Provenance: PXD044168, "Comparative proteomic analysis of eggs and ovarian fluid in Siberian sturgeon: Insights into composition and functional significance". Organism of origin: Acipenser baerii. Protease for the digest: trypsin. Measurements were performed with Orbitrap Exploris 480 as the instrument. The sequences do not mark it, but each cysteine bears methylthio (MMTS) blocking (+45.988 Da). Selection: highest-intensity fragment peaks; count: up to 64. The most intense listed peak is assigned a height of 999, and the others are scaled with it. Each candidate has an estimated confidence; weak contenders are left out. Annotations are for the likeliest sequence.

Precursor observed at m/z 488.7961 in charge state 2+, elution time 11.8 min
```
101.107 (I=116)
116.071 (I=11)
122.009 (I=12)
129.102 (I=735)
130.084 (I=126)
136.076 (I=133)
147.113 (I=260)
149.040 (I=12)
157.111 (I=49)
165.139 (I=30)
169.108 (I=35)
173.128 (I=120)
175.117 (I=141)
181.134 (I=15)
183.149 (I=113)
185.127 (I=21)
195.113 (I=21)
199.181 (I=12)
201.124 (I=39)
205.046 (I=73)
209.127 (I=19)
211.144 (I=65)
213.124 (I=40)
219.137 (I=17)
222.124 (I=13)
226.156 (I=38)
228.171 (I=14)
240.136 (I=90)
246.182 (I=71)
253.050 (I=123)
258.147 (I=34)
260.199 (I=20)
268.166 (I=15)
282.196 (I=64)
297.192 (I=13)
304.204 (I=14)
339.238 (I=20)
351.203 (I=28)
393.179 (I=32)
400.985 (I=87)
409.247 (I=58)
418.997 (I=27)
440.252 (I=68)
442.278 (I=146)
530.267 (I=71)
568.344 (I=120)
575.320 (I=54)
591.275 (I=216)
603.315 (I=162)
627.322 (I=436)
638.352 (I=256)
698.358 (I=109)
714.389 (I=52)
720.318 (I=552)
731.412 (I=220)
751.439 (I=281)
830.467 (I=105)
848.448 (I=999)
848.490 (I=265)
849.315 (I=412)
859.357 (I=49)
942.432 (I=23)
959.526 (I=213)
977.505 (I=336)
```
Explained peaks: 147.113: y1, 246.182: y2, 409.247: y3, 638.352: y6, 751.439: y7, 848.490: y8, 226.156: b2, 339.238: b3, 568.344: b6, 731.412: b7, 129.102: y1-H2O, 228.171: y2-H2O, 209.127: b2-NH3, 714.389: b7-NH3, 101.107: a1, 393.179: internal ASAY, 440.252: internal PLASA, 603.315: internal PLASAY, 136.076: immonium Y
Putative peptide: KPLASAYVK
Confidence: 99%
Chemical formula: C46H77N11O12
Precursor mass error: +2.4 ppm
Backbone bonds with an ion: 6 of 8
From protein: Vitellogenin (EOD39_12989, A0A662YPP2)
Precursor neutral mass: 975.578 Da